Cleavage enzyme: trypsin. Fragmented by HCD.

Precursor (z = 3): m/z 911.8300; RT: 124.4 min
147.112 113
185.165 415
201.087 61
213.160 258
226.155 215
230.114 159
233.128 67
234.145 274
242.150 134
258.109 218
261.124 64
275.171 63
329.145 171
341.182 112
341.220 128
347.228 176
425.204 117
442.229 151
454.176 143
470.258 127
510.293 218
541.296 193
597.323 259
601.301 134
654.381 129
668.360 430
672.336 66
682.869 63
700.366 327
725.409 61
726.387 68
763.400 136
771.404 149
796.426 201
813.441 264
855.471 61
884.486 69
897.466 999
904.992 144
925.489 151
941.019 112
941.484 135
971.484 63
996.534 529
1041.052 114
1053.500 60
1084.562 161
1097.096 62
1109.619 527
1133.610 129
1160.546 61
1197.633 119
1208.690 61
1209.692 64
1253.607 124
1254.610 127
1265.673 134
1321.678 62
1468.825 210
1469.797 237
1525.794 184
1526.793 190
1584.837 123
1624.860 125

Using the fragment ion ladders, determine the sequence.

Since the precursor at m/z 911.8300 has charge 3+, its neutral mass is 2732.468 Da.

Here is the y series, read from the C-terminus and starting from water plus a proton (19.018):
y1 147.112: +128.094 = K
y2 234.145: +87.033 = S
y3 347.228: +113.083 = L/I
y4 510.293: +163.065 = Y
y5 597.323: +87.030 = S
y6 668.360: +71.037 = A
y7 796.426: +128.066 = Q
y8 897.466: +101.040 = T
y9 996.534: +99.068 = V
y10 1109.619: +113.085 = L/I
y11 1208.690: +99.071 = V
Delta mass, final y ion to intact peptide (MH+): 1524.79 = a gap of unknown composition

b ladder, starting at 1.007 for a proton, read from the N-terminus:
b2 213.160: +212.153 = a gap that could be L/I + V
b3 341.220: +128.060 = Q
b4 470.258: +129.038 = E
b5 541.296: +71.038 = A
b6 654.381: +113.085 = L/I
b 925.489: +271.108 = a gap of unknown composition
b 1265.673: +340.184 = a gap of unknown composition
b 1525.794: +260.121 = a gap that could be L/I + M(+15.99), or P + Y
b 1624.860: +99.066 = V

That gives <212.153>QEAL<271.108><340.184><260.121>VLVTQASYLSK; these steps do not settle the rest. L = Leu or Ile.

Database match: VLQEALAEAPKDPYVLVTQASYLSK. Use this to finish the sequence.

- VL: calculated 212.152, observed 212.153
- AEA: calculated 271.117, observed 271.108
- PKD: calculated 340.175, observed 340.184
- PY: calculated 260.116, observed 260.121
Its calculated mass is 2732.464 Da, and the precursor gives 2732.468.

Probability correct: 99%
Ions assigned:
- y1, 147.112
- a2, 185.165
- int(EA), 201.087
- b2, 213.160
- int(PK), 226.155
- int(TQ), 230.114
- int(PY-CO), 233.128
- y2, 234.145
- int(LQ), 242.150
- int(QE), 258.109
- int(PY), 261.124
- int(QEA), 329.145
- int(PKD), 341.182
- b3, 341.220
- y3, 347.228
- int(LQEA), 442.229
- b4, 470.258
- y4, 510.293
- b5, 541.296
- y5, 597.323
- int(PKDPY), 601.301
- b6, 654.381
- y6, 668.360
- int(PKDPYV), 700.366
- y13-NH3^2, 726.387
- b14^2, 763.400
- y7, 796.426
- y8, 897.466
- y16^2, 904.992
- b9, 925.489
- y9, 996.534
- y20^2, 1097.096
- y10, 1109.619
- b11-NH3, 1133.610
- y11, 1208.690
- y11 13C, 1209.692
- b12, 1265.673
- b14, 1525.794
- b14 13C, 1526.793
- b15, 1624.860